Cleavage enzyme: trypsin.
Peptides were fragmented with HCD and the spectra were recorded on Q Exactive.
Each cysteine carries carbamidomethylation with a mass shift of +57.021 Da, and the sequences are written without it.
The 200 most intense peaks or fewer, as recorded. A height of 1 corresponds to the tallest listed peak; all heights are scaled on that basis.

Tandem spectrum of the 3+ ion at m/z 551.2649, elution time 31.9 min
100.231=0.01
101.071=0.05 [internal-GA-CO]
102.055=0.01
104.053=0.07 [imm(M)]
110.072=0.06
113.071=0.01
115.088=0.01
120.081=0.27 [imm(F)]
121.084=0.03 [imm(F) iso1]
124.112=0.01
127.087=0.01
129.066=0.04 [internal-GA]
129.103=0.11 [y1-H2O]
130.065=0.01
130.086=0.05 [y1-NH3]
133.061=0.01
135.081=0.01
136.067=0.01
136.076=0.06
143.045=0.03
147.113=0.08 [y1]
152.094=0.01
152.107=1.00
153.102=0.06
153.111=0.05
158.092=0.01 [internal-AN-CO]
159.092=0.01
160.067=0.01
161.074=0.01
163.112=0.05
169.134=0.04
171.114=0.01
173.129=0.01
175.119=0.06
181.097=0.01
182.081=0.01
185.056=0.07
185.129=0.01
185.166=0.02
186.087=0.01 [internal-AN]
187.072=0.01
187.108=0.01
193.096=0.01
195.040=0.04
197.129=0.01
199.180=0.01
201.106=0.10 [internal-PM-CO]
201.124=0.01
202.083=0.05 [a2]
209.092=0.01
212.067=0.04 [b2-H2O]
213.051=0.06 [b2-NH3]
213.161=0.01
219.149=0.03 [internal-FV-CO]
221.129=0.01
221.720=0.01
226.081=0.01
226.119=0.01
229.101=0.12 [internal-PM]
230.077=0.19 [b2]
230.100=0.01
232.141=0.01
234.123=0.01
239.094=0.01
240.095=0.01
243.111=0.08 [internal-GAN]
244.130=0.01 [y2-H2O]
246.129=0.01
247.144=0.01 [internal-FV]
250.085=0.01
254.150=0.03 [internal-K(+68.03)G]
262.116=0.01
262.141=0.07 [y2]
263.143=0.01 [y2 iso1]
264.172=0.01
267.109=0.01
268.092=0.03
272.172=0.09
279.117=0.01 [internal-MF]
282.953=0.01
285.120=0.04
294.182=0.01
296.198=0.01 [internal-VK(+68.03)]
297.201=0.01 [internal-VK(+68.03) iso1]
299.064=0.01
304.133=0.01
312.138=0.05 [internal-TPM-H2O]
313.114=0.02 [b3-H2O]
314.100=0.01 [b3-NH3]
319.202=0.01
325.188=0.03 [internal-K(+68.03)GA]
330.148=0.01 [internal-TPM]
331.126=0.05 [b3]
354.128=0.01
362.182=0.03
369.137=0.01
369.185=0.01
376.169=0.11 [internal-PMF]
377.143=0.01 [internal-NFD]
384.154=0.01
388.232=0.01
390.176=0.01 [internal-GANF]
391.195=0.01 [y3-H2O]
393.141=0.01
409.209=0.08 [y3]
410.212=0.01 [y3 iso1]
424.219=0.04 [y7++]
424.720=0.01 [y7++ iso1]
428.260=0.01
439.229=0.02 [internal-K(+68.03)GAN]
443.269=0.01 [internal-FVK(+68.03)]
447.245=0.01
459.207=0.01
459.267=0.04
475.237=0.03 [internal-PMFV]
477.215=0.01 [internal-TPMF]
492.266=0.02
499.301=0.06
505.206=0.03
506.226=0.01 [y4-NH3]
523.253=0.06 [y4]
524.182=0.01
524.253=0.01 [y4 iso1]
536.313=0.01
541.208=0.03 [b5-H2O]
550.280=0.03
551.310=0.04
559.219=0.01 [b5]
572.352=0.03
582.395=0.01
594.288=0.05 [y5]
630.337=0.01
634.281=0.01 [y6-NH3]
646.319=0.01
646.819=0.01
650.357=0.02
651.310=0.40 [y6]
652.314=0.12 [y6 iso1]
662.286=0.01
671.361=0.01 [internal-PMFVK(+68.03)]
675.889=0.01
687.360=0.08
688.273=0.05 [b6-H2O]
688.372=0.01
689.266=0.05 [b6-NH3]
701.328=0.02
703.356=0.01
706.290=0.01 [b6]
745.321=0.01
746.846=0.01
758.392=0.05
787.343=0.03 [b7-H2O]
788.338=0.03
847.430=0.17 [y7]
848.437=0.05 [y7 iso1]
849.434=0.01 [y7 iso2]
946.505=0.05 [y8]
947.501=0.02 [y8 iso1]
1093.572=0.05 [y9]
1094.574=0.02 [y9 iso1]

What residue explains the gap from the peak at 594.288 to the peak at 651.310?
It works out to 57.022, which fits glycine (G) (residue mass 57.021).

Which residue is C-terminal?
K = lysine.

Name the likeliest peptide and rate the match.
DNTPMFVK(+68.03)GANFDK
Estimated confidence: 99%

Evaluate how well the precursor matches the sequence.
The expected m/z is 551.2643, making the error +1.0 ppm.

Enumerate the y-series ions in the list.
y1, y2, y3, y4, y5, y6, y7, y8 and y9.

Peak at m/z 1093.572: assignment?
The peak at m/z 1093.572 comes from y9, that is, the last 9 residues (FVKGANFDK), charge 1+.

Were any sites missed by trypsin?
No.